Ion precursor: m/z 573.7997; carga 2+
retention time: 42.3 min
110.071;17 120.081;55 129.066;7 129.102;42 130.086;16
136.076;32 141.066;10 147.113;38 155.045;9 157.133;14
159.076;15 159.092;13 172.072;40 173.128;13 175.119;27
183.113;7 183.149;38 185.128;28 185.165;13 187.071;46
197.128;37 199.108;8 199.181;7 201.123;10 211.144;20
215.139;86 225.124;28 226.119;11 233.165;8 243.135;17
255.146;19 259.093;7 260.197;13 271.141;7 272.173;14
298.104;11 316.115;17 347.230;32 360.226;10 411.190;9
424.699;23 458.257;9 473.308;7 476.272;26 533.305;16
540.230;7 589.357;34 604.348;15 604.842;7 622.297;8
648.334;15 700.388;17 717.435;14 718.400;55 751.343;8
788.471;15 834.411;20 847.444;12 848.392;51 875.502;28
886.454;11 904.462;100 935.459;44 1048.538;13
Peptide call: ELGEELESLK
Reliability: 99%
Mods: none | Theoretical neutral mass: 1145.5816 Da | Precursor mass error: +2.8 ppm | Matched intensity: 41% | Measured neutral mass: 1145.585 Da | Residues the ladder does not order: E1-L2
Interpreted peaks:
y1-H2O 129.102
y1-NH3 130.086
y1 147.113
a2 215.139
b2-H2O 225.124
b2 243.135
y2 260.197
internal-GEE-H2O 298.104
internal-GEE 316.115
y3 347.230
b4-H2O 411.190
y4-H2O 458.257
y4 476.272
b5-H2O 540.230
y5 589.357
y6-H2O 700.388
y6 718.400
y7 847.444
y8-H2O 886.454
y8 904.462

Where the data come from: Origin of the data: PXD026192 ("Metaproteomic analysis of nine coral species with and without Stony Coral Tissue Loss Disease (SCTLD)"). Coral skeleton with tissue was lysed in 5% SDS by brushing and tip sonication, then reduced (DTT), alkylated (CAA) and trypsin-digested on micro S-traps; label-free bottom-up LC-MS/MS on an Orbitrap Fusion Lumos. Recorded for this sample: organism: Meandrina meandrites; material: coral nubbin (tissue with skeleton). For digestion, trypsin was used. Note that the instrument was Orbitrap Fusion Lumos.